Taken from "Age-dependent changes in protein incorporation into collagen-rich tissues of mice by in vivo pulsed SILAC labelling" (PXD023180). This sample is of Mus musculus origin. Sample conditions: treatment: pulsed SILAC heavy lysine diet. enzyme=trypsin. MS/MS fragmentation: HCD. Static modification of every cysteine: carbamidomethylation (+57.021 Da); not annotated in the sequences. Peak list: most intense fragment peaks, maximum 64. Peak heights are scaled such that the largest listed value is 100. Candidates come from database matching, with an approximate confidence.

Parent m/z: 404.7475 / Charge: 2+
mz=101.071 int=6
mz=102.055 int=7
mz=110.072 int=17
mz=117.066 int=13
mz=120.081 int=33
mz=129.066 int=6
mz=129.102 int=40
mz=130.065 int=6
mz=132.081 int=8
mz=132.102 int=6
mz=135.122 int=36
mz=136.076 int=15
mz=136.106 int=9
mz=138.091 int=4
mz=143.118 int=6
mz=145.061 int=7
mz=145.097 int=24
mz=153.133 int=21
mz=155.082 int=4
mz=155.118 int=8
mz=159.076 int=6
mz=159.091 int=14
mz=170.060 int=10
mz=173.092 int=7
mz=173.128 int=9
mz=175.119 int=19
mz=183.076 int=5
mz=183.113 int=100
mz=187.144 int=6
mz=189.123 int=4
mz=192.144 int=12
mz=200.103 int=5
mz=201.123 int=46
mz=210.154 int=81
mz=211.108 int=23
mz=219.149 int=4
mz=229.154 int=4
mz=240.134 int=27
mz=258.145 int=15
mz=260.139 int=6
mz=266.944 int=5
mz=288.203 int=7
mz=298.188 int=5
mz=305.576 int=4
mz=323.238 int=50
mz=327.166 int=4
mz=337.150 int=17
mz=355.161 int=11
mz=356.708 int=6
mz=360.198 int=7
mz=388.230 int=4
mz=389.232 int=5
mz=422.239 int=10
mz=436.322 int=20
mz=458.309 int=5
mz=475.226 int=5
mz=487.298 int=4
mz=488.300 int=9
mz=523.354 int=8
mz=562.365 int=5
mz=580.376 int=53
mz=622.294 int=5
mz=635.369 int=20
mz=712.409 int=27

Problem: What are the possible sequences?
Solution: {"EVGSIIGK[+6.0201]": "99%"}

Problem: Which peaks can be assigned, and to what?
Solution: y1 = 153.13, y2 = 210.15, y3 = 323.24, y4 = 436.32, y5 = 523.35, y6 = 580.38, y1-H2O = 135.12, y1-NH3 = 136.11, y2-H2O = 192.14, y6-H2O = 562.37, b2-H2O = 211.11, b4-H2O = 355.16, a1 = 102.06, a2 = 201.12, a3 = 258.15

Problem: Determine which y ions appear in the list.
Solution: y1, y2, y3, y4, y5 and y6.

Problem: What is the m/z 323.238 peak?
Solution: The peak at m/z 323.238 is assigned to y3, which represents the last 3 residues (IGK), charge 1+.

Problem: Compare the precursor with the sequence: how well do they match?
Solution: With a calculated m/z of 404.7472, the error comes to +0.9 ppm.